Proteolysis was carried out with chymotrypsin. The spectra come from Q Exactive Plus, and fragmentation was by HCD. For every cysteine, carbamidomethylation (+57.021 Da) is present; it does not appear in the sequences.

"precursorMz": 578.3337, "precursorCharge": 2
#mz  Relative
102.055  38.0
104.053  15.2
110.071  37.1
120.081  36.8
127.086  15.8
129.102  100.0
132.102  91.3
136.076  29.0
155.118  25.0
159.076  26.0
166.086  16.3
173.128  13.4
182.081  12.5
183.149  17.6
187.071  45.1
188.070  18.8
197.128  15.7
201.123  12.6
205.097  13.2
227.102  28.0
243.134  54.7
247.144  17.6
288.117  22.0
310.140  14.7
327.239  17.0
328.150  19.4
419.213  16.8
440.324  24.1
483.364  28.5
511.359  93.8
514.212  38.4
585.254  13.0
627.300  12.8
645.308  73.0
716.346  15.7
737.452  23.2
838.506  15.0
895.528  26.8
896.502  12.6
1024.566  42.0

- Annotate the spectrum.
  y1+ +L 132.10; y4+ +TGE 419.21; y6+ +PE 645.31; y7+ +A 716.35; b3+ +KVV 327.24; b4+ +L 440.32; b5+ +A 511.36; b7+ +PE 737.45; b8+ +T 838.51; b9+ +G 895.53; b10+ +E 1024.57; y2-H2O+ 243.13; y6-H2O+ 627.30; a5+ 483.36; internal TG 159.08; internal GE 187.07; internal PE 227.10; internal ETG 288.12; internal PET-H2O 310.14; internal PET 328.15; internal PETGE 514.21; imm E 102.06

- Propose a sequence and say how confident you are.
  KVVLAPETGEL (firm)

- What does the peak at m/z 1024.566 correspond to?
  That peak, m/z 1024.566, is b10+: the first 10 residues (KVVLAPETGE), charge 1+.

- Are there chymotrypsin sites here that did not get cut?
  Missed cleavage count: 1; located after L4.

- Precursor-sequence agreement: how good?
  -1.6 ppm, based on a calculated m/z of 578.3346.

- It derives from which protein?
  Sterol 26-hydroxylase, mitochondrial (CYP27A1, Q02318), residues 498 to 508.